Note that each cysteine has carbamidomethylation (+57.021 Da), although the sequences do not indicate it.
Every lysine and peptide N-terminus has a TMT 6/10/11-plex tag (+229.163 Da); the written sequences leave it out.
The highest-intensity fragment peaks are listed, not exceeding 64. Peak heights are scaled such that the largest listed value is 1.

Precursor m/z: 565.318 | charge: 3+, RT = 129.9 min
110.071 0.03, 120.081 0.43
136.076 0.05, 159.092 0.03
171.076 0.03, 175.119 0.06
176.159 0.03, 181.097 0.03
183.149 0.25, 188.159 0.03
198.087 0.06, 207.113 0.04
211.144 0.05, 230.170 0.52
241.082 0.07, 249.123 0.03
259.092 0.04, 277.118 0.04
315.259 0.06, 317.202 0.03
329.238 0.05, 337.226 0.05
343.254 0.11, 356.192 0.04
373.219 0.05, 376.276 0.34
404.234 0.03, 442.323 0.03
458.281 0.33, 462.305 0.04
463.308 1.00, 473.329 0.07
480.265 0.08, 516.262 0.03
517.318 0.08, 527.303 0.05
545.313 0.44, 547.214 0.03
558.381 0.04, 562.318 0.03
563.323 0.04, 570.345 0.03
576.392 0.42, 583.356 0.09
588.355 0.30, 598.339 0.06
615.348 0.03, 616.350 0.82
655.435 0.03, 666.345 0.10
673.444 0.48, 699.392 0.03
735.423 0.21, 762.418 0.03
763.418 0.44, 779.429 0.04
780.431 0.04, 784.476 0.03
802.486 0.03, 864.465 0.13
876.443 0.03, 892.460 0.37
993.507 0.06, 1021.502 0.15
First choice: LDSAFEEPLSK
Confidence in the match: confident, 99%
Modified residues: only the fixed ones | Formula: C71[13C]8H126N14[15N]2O24 | Monoisotopic mass: 1692.9340 Da | Matched intensity: 85% | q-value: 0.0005 | Measured neutral mass: 1692.932 Da | Residues the ladder does not order: none
Matched peaks: 463.308 [y2], 616.350 [b4], 230.170 [whole tag], 673.444 [y4], 763.418 [b5], 545.313 [b3], 120.081 [immonium F], 576.392 [y3], 892.460 [b6], 376.276 [y1], 458.281 [b2], 588.355 [a4], 183.149 [PL-CO internal], 735.423 [a5], 1021.502 [b7], 864.465 [a6], 343.254 [b1], 517.318 [a3], 241.082 [EE-H2O internal], 993.507 [a7], 315.259 [a1], 598.339 [b4-H2O], 527.303 [b3-H2O], 211.144 [PL internal], 337.226 [y4^2], 558.381 [y3-H2O], 277.118 [FE internal], 259.092 [EE internal], 655.435 [y4-H2O], 784.476 [y5-H2O], 249.123 [FE-CO internal], 802.486 [y5]

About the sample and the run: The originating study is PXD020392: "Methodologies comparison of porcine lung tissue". The sample under study is from Sus scrofa domesticus. The sample: material: lung tissue; tmt mix: control and hydrogen sulfide inhalation lung samples; fraction: fraction 4. enzyme=trypsin. Instrument: Orbitrap Fusion Lumos (fragmentation by HCD).